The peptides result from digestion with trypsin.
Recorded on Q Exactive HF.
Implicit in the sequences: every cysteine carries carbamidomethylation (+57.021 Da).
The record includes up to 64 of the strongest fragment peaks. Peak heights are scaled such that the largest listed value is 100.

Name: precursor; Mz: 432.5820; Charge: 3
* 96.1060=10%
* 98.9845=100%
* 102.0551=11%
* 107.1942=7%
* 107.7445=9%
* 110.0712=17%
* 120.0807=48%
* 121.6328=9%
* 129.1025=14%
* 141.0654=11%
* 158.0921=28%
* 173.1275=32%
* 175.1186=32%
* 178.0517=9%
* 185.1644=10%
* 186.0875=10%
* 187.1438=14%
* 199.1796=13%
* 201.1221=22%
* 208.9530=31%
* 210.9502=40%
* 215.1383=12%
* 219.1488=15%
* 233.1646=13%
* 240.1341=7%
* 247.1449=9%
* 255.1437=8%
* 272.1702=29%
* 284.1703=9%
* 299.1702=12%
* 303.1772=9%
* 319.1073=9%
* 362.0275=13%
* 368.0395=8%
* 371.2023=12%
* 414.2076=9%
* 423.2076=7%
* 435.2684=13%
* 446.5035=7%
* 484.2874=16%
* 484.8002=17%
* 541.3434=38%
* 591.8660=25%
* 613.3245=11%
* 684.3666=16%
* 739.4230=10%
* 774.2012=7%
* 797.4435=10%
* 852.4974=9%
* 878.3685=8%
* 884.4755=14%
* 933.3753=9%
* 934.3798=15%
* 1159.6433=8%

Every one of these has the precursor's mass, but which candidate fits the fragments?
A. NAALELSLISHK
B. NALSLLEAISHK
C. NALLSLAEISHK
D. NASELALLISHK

C. Matches (b and y ions) = 4 for A, 7 for B, 9 for C and 4 for D.

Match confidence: 0.99
Fragment ions:
mz,ion
102.06,immonium E
110.07,immonium H
129.10,y1-H2O
158.09,a2
186.09,b2
284.17,y2
299.17,b3
371.20,y3
484.29,y4
613.32,y5
684.37,y6
797.44,y7
884.48,y8